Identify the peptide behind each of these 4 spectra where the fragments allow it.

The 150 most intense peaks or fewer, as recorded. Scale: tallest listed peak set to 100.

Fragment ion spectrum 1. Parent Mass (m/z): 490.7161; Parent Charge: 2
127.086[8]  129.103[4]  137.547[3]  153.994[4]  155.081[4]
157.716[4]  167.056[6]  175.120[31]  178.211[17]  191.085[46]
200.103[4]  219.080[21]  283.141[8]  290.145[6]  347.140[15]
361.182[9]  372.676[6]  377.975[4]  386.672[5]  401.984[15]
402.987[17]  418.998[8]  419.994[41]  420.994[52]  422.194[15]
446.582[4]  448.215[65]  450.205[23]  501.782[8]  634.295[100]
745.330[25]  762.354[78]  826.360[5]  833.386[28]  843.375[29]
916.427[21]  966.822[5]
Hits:
- M[+15.9949]AQWSADR [almost certain]
Matched intensity: 60% | Order not fixed by the main ion series: none
Peak identities: 175.120 is y1, 290.145 is y2, 361.182 is y3, 448.215 is y4, 634.295 is y5, 762.354 is y6, 833.386 is y7, 219.080 is b2, 347.140 is b3, 745.330 is y6-17, 372.676 is y6-18^2+, 155.081 is b2-64, 283.141 is b3-64, 191.085 is a2, 200.103 is internal-AQ

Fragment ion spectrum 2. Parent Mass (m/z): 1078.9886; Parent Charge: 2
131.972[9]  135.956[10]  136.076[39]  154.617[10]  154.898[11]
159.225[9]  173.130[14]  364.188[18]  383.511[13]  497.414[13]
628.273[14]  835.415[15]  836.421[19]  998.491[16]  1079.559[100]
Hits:
- SLYYENEM[+15.9949]LYSASSGGELK [about even]
Peak identities: 835.415 is y9, 998.491 is y10, 364.188 is b3, 173.130 is a2, 136.076 is Y immonium

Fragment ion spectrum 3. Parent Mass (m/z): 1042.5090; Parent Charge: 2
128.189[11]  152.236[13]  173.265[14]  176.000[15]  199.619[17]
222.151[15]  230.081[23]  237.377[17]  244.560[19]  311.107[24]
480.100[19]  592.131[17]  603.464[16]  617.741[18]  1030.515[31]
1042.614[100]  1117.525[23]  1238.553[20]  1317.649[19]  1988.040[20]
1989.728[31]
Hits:
- YM[+15.9949]ETIISLSPEVLEDNSK [about even]
Peak identities: 1030.515 is y9, 1117.525 is y10, 1317.649 is y12, 311.107 is b2

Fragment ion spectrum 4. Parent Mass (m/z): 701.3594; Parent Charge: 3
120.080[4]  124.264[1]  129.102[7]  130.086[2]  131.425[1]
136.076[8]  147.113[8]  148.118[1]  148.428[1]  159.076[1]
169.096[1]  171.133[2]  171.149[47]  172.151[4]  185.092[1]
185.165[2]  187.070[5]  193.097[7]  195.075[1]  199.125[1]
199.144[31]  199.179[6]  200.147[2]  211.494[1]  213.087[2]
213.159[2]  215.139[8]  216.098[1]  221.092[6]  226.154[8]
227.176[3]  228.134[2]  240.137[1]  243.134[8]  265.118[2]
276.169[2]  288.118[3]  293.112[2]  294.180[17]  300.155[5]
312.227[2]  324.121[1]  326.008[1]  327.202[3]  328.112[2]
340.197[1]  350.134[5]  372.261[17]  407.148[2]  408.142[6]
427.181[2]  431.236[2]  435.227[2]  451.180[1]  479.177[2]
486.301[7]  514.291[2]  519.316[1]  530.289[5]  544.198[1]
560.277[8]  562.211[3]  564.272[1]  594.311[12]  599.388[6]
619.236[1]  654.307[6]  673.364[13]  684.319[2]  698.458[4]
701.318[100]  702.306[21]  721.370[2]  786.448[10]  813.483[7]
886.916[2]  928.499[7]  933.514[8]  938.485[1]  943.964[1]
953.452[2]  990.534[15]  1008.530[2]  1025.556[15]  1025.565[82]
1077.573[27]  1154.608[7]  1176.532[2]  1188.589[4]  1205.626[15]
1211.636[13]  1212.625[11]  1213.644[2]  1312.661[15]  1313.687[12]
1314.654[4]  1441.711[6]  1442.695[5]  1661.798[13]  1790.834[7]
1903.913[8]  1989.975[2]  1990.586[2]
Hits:
- VVIEGYETGEPDDVLNPKK [almost certain]
Matched intensity: 52% | Order not fixed by the main ion series: G5-Y6, P17-K18
Peak identities: 147.113 is y1, 372.261 is y3, 486.301 is y4, 599.388 is y5, 698.458 is y6, 813.483 is y7, 928.499 is y8, 1025.565 is y9, 1154.608 is y10, 1211.636 is y11, 1312.661 is y12, 1441.711 is y13, 721.370 is y13^2+, 1661.798 is y15, 1790.834 is y16, 1903.913 is y17, 199.144 is b2, 312.227 is b3, 129.102 is y1-18, 130.086 is y1-17, 1008.530 is y9-17, 886.916 is y16-18^2+, 943.964 is y17-17^2+, 171.149 is a2, 159.076 is internal-TG, 185.092 is internal-PD-28, 185.165 is internal-VI-28, 187.070 is internal-EG, 193.097 is internal-GY-28, 213.087 is internal-PD, 213.159 is internal-VI, 215.139 is internal-IE-28, 221.092 is internal-GY, 226.154 is internal-PK, 228.134 is internal-LN, 243.134 is internal-IE, 265.118 is internal-YE-28, 288.118 is internal-ETG, 293.112 is internal-YE, 300.155 is internal-IEG, 327.202 is internal-VLN, 328.112 is internal-PDD, 340.197 is internal-NPK, 350.134 is internal-EGY, 427.181 is internal-PDDV, 451.180 is internal-GYET, 479.177 is internal-EGYE, 654.307 is internal-PDDVLN, 136.076 is Y immonium, 148.118 is y1 iso1, 172.151 is a2 iso1, 200.147 is b2 iso1

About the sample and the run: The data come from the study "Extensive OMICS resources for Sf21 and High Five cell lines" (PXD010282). Species in the dataset: Spodoptera frugiperda and Trichoplusia ni. The protease used was trypsin. Note that fragments of known charge are reported as if singly charged.